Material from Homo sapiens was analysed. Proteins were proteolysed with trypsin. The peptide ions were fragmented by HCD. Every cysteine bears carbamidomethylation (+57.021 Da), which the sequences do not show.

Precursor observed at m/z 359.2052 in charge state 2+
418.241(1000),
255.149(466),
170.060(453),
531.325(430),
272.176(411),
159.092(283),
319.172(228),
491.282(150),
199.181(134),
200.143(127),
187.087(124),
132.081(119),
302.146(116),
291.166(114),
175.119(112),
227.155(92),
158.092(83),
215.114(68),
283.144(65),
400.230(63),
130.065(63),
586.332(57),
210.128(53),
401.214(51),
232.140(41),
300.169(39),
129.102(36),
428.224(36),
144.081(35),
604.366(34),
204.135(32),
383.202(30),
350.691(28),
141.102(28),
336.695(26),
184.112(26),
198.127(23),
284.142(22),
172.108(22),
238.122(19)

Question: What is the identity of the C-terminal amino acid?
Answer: It is arginine (R).

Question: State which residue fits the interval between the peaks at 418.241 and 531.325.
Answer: The separation is 113.084, consistent with leucine or isoleucine (L/I) at residue mass 113.084.

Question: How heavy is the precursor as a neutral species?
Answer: 716.396 Da, obtained as 2 × (m/z − 1.00728).

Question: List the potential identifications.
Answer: WIVSGR (99%)

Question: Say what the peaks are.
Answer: 418.241 (y4+); 531.325 (y5+); 272.176 (a2+); 159.092 (W immonium); 319.172 (y3+); 302.146 (y3-NH3+); 175.119 (y1+); 158.092 (y1-NH3+); 215.114 (y2-NH3+); 400.230 (y4-H2O+); 401.214 (y4-NH3+); 232.140 (y2+); 300.169 (b2+); 350.691 (prec-NH3++)

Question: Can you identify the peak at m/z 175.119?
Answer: m/z 175.119, ion y1+, the last residue (R), charge 1+.